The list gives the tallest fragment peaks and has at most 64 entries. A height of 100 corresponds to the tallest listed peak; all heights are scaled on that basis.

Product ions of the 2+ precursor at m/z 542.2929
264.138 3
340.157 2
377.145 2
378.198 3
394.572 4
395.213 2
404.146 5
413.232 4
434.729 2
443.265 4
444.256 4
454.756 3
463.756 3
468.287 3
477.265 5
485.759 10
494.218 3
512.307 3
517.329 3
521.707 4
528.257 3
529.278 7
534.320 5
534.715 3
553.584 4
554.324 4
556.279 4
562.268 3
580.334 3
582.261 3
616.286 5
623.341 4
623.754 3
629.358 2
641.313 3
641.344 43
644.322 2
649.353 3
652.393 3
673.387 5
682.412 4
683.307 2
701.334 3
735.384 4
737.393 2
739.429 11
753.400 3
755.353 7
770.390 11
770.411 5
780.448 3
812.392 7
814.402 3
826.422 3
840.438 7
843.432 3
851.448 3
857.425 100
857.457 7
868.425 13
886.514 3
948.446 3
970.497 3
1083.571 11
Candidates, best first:
1) LLSELDHTR: 99%
PTMs: none; Chemical formula: C46H78N14O16; Explained intensity: 44%; Cleavages seen: 6 of 8; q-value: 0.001
Peak assignments:
y_3	413.232
y_4	528.257
y_5	641.344
y_6	770.390
y_7	857.425
y_8	970.497
y_8^2	485.759
y_5-H2O	623.341

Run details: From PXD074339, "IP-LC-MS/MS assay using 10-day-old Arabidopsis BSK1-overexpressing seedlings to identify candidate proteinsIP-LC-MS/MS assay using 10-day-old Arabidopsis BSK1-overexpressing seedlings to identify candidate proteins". The sample was prepared from Arabidopsis thaliana. For digestion, trypsin was used. Acquisition: CID on timsTOF Pro.